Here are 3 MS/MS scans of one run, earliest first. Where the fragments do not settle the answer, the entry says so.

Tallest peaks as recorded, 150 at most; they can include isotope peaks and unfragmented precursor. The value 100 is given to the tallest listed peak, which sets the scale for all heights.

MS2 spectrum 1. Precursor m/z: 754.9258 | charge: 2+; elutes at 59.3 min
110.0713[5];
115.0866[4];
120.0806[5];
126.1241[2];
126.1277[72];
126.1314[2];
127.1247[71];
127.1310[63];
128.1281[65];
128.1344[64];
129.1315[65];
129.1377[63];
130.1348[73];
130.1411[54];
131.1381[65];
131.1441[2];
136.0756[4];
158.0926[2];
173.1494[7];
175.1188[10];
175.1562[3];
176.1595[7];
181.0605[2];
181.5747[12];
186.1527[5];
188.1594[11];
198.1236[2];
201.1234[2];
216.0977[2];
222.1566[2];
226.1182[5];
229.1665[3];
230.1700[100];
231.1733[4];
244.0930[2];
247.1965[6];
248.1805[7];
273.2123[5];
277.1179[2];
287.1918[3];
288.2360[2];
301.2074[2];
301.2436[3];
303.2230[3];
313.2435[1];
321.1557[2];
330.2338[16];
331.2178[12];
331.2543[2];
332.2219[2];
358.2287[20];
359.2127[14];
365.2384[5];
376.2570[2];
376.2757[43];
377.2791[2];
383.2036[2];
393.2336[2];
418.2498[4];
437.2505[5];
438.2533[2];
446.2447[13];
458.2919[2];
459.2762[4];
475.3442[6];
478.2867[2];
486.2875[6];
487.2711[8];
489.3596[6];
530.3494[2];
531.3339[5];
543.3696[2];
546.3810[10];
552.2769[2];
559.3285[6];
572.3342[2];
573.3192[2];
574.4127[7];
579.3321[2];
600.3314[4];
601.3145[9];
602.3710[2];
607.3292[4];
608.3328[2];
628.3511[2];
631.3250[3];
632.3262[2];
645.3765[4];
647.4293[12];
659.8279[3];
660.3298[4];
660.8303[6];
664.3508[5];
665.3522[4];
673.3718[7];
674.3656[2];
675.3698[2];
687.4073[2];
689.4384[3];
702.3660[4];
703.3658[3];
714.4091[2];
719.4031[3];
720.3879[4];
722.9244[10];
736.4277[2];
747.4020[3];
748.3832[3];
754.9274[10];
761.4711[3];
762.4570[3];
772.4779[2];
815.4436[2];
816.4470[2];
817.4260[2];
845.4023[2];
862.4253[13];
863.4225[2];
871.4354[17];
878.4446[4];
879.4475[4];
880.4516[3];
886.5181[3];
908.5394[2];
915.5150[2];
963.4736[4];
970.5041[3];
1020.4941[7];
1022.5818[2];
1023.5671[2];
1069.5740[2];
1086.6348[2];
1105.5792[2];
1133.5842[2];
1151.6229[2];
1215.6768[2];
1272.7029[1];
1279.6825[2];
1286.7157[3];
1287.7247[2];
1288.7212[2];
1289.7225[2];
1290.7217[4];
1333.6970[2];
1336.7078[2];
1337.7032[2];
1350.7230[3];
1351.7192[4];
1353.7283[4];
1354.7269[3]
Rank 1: [TMT6plex]-QQ[Deamidated]NFNTGIK[TMT6plex]
Assignment confidence: very low, 30%
Close rivals: [TMT6plex]-QQNFN[Deamidated]TGIK[TMT6plex] (very low, 25%); [TMT6plex]-QQN[Deamidated]FNTGIK[TMT6plex] (very low, 25%); [TMT6plex]-Q[Deamidated]QNFNTGIK[TMT6plex] (very low, 20%)
The peaks do not settle the modification site.
Measured neutral mass: 1507.837 Da
Ions assigned (top candidate): imm F (120.0806) | reporter ion (126.1241) | reporter ion (126.1277) | reporter ion (126.1314) | reporter ion (127.1247) | reporter ion (127.1310) | reporter ion (128.1281) | reporter ion (128.1344) | reporter ion (129.1315) | reporter ion (129.1377) | reporter ion (130.1348) | reporter ion (130.1411) | reporter ion (131.1381) | reporter ion (131.1441) | cleaved tag (230.1700) | cleaved tag isotope (231.1733) | a1 (330.2338) | b1 (358.2287) | y1 (376.2757) | y1 isotope (377.2791) | a2 (459.2762) | b2 (487.2711) | y2 (489.3596) | y3 (546.3810) | a3 (573.3192) | b3 (601.3145) | y4 (647.4293) | a4 (720.3879) | b4 (748.3832) | parent++ (754.9274) | y5 (761.4711) | b5-NH3 (845.4023) | b5 (862.4253) | b5 isotope (863.4225) | y6 (908.5394) | b6 (963.4736) | b7 (1020.4941) | y7 (1022.5818) | a8 (1105.5792) | b8 (1133.5842) | y8 (1151.6229)

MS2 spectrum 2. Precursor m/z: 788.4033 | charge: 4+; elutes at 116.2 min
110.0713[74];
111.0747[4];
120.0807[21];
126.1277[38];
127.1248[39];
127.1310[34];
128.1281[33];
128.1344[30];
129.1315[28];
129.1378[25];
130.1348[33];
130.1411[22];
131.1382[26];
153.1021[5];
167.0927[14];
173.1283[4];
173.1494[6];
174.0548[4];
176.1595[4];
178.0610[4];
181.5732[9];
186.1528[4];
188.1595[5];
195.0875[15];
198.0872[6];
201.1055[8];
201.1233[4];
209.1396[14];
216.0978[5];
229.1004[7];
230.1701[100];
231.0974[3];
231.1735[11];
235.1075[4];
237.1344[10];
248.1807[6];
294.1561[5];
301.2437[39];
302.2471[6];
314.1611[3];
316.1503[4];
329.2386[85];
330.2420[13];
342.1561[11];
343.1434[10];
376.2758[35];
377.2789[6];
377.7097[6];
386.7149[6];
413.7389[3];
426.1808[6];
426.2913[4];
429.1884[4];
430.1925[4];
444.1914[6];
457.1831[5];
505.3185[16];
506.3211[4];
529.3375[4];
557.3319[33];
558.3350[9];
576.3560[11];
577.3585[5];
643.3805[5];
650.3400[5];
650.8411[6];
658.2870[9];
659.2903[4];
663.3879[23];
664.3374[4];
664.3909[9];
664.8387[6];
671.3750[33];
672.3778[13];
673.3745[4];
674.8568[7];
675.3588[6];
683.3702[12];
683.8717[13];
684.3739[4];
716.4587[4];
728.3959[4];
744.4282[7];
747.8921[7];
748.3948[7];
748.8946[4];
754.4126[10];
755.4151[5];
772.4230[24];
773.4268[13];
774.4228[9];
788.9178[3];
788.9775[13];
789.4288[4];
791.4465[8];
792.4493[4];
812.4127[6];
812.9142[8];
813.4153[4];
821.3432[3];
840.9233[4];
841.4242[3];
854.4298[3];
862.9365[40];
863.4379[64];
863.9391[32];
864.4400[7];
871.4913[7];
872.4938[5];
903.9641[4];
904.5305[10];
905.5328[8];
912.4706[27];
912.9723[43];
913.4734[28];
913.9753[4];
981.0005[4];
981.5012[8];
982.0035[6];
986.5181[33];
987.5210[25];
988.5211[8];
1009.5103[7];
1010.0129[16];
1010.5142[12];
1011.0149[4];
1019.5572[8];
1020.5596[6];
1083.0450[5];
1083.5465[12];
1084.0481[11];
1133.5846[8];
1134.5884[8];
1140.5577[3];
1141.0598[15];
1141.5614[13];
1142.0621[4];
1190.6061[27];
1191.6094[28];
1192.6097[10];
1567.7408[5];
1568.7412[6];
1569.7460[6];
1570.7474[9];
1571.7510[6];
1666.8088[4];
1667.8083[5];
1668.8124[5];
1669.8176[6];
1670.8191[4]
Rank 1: [TMT6plex]-VPMNTVDFGHVTEEW[Trp->Kynurenin]RDLQSAEK[TMT6plex]
Assignment confidence: high, 85%
Elemental formula: C132[13C]8H218N34[15N]2O44S; Backbone bonds with an ion: 21 of 22; Measured neutral mass: 3149.584 Da
Ions assigned: imm H (110.0713) | imm H isotope (111.0747) | imm F (120.0807) | reporter ion (126.1277) | reporter ion (127.1248) | reporter ion (127.1310) | reporter ion (128.1281) | reporter ion (128.1344) | reporter ion (129.1315) | reporter ion (129.1378) | reporter ion (130.1348) | reporter ion (130.1411) | reporter ion (131.1382) | int(GH-CO) (167.0927) | int(TV-CO) (173.1283) | int(GH) (195.0875) | int(NT-H2O) (198.0872) | int(PM-CO) (201.1055) | int(TV) (201.1233) | int(HV-CO) (209.1396) | int(NT) (216.0978) | int(PM) (229.1004) | cleaved tag (230.1701) | int(TE) (231.0974) | cleaved tag isotope (231.1735) | int(HV) (237.1344) | int(GHV) (294.1561) | a1 (301.2437) | a1 isotope (302.2471) | int(TVD) (316.1503) | b1 (329.2386) | b1 isotope (330.2420) | int(FGH) (342.1561) | int(PMN) (343.1434) | y1 (376.2758) | y1 isotope (377.2789) | b2 (426.2913) | int(NTVD) (430.1925) | int(PMNT) (444.1914) | int(DFGH) (457.1831) | y2 (505.3185) | y2 isotope (506.3211) | a3 (529.3375) | b3 (557.3319) | b3 isotope (558.3350) | y3 (576.3560) | y3 isotope (577.3585) | a4 (643.3805) | int(PMNTVD) (658.2870) | int(PMNTVD) isotope (659.2903) | y4 (663.3879) | b10++ (664.3374) | y4 isotope (664.3909) | b10++ isotope (664.8387) | b4 (671.3750) | b4 isotope (672.3778) | y9-NH3++ (674.8568) | y9-NH3++ isotope (675.3588) | y9++ (683.3702) | y9++ isotope (683.8717) | y9++ 2nd isotope (684.3739) | a5 (744.4282) | y10++ (747.8921) | y10++ isotope (748.3948) | y10++ 2nd isotope (748.8946) | b5-H2O (754.4126) | b5-H2O isotope (755.4151) | b5 (772.4230) | b5 isotope (773.4268) | y5 (791.4465) | y5 isotope (792.4493) | y11++ (812.4127) | y11++ isotope (812.9142) | y11++ 2nd isotope (813.4153) | y12-NH3++ (854.4298) | y12++ (862.9365) | y12++ isotope (863.4379) | y12++ 2nd isotope (863.9391) | y12++ 3rd isotope (864.4400) | b6 (871.4913) | b6 isotope (872.4938) | y13-NH3++ (903.9641) | y6 (904.5305) | y6 isotope (905.5328) | y13++ (912.4706) | y13++ isotope (912.9723) | y13++ 2nd isotope (913.4734) | y13++ 3rd isotope (913.9753) | y14++ (981.0005) | y14++ isotope (981.5012) | y14++ 2nd isotope (982.0035) | b7 (986.5181) | b7 isotope (987.5210) | b7 2nd isotope (988.5211) | y15++ (1009.5103) | y15++ isotope (1010.0129) | y15++ 2nd isotope (1010.5142) | y15++ 3rd isotope (1011.0149) | y7 (1019.5572) | y7 isotope (1020.5596) | y16++ (1083.0450) | y16++ isotope (1083.5465) | y16++ 2nd isotope (1084.0481) | b8 (1133.5846) | b8 isotope (1134.5884) | y17++ (1140.5577) | b9 (1190.6061) | b9 isotope (1191.6094) | b9 2nd isotope (1192.6097)

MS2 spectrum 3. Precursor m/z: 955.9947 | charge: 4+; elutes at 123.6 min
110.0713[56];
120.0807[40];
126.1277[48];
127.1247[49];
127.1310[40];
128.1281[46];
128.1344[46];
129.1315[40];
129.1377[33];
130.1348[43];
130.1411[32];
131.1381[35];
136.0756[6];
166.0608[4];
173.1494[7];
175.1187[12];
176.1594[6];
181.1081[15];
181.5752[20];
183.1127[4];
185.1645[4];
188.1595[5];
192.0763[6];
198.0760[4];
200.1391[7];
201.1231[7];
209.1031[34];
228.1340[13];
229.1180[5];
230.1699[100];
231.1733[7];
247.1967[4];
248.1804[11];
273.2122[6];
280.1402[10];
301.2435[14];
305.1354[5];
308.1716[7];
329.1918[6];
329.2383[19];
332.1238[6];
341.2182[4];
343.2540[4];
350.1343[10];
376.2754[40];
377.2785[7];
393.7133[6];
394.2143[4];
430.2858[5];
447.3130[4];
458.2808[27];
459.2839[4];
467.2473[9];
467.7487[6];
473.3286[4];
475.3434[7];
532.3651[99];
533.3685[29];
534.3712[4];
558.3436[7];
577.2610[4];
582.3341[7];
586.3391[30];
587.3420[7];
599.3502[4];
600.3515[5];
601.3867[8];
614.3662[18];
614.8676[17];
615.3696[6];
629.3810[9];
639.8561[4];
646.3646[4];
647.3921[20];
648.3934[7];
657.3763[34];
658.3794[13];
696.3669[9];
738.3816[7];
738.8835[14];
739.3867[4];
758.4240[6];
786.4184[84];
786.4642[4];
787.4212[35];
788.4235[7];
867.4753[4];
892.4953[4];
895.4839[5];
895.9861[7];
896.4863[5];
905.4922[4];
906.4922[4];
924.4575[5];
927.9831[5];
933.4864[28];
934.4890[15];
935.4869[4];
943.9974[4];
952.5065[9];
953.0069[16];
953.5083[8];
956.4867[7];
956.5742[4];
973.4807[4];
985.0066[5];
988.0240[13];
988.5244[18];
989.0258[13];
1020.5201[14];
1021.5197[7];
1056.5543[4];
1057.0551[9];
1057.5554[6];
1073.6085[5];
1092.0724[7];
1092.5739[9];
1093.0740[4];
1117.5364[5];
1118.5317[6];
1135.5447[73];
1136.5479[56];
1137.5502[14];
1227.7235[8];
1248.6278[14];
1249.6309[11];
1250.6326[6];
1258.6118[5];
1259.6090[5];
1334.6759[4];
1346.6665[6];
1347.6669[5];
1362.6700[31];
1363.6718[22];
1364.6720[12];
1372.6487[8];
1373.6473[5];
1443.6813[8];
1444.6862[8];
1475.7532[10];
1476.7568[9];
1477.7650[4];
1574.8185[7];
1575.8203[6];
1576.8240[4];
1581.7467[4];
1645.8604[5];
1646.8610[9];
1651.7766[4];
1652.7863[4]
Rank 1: [TMT6plex]-VEQAEFSDLNLVAHANGGFSVDM[Oxidation]EVLRN[Deamidated]GVK[TMT6plex]
Assignment confidence: very high, 99%
Elemental formula: C161[13C]8H268N42[15N]2O54S; Backbone bonds with an ion: 18 of 30; Measured neutral mass: 3819.950 Da
Ions assigned: imm H (110.0713) | imm F (120.0807) | reporter ion (126.1277) | reporter ion (127.1247) | reporter ion (127.1310) | reporter ion (128.1281) | reporter ion (128.1344) | reporter ion (129.1315) | reporter ion (129.1377) | reporter ion (130.1348) | reporter ion (130.1411) | reporter ion (131.1381) | int(AH-CO) (181.1081) | int(LN-CO) (200.1391) | int(DL-CO) (201.1231) | int(AH) (209.1031) | int(LN) (228.1340) | int(DL) (229.1180) | cleaved tag (230.1699) | cleaved tag isotope (231.1733) | int(AHA) (280.1402) | a1 (301.2435) | int(VAH) (308.1716) | b1 (329.2383) | int(FSD-H2O) (332.1238) | int(LNL) (341.2182) | int(FSD) (350.1343) | y1 (376.2754) | y1 isotope (377.2785) | a2 (430.2858) | b2 (458.2808) | b2 isotope (459.2839) | y2 (475.3434) | y3 (532.3651) | y3 isotope (533.3685) | y3 2nd isotope (534.3712) | a3 (558.3436) | b3 (586.3391) | b3 isotope (587.3420) | y9-CH4SO++ (614.3662) | y9-CH4SO++ isotope (614.8676) | y9-CH4SO++ 2nd isotope (615.3696) | y4-H2O (629.3810) | y9++ (646.3646) | y4 (647.3921) | y4 isotope (648.3934) | b4 (657.3763) | b4 isotope (658.3794) | a5 (758.4240) | b5 (786.4184) | y5-NH3 (786.4642) | b5 isotope (787.4212) | b5 2nd isotope (788.4235) | a6 (905.4922) | a6 isotope (906.4922) | b6 (933.4864) | b6 isotope (934.4890) | b6 2nd isotope (935.4869) | b7 (1020.5201) | b7 isotope (1021.5197) | b8-H2O (1117.5364) | b8-H2O isotope (1118.5317) | b8 (1135.5447) | b8 isotope (1136.5479) | b8 2nd isotope (1137.5502) | y9-CH4SO (1227.7235) | b9 (1248.6278) | b9 isotope (1249.6309) | b9 2nd isotope (1250.6326) | a10 (1334.6759) | b10 (1362.6700) | b10 isotope (1363.6718) | b10 2nd isotope (1364.6720) | b25-NH3++ (1444.6862) | b11 (1475.7532) | b11 isotope (1476.7568) | b11 2nd isotope (1477.7650) | b12 (1574.8185) | b12 isotope (1575.8203) | b12 2nd isotope (1576.8240) | b13 (1645.8604) | b13 isotope (1646.8610)

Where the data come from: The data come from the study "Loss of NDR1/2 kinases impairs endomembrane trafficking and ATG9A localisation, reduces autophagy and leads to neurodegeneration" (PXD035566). Sample source (organism): Mus musculus. Hippocampus lysis, trypsin digestion, TMT 10-plex labelling, pooling, C18 cleanup, sequential TiO2/Fe-NTA phosphoenrichment (flow-through for total proteome), high-pH reversed-phase fractionation; DDA on Orbitrap Eclipse with HCD MS2 or SPS MS3. Experimental condition: strain: C57BL/6J background; material: hippocampus; time: postnatal day 20; extract: total proteome (phospho-enrichment flow-through), high-pH reversed-phase fraction; tmt mix: 5 control and 5 Ndr1/2 double knockout hippocampi; fraction: high-pH fraction 4. Protease used: trypsin. Data were collected with HCD fragmentation on Orbitrap Eclipse.